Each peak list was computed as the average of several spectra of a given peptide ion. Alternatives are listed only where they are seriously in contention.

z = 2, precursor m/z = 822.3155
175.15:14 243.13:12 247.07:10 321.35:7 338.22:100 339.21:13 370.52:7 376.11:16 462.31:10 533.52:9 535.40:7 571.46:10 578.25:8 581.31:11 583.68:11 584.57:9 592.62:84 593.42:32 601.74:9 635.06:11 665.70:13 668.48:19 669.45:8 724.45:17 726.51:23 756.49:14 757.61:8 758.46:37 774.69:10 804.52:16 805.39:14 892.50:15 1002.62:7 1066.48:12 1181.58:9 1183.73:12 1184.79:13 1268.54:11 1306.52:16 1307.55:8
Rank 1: [Acetyl]-SMDSDSSSHSGADYR
P(correct): 99%
Calculated monoisotopic mass: 1642.6165 Da
Intensity explained: 43%
Bond coverage: 9 of 14
Fragment matches:
  175.15 y1 +R
  338.22 y2 +Y
  581.31 y5 +GAD
  668.48 y6 +S
  805.39 y7 +H
  892.50 y8 +S
  1066.48 y10 +SS
  1181.58 y11 +D
  1268.54 y12 +S
  635.06 y12++
  376.11 b3 +[Acetyl]-SMD
  578.25 b5 +SD
  1306.52 b13
  321.35 y2-NH3
  243.13 b2-H2O
  669.45 y6 13C
  1307.55 b13 13C

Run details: Organism of origin: Zea mays. These are HCD spectra. Expect fragment mass errors of up to 0.5 m/z.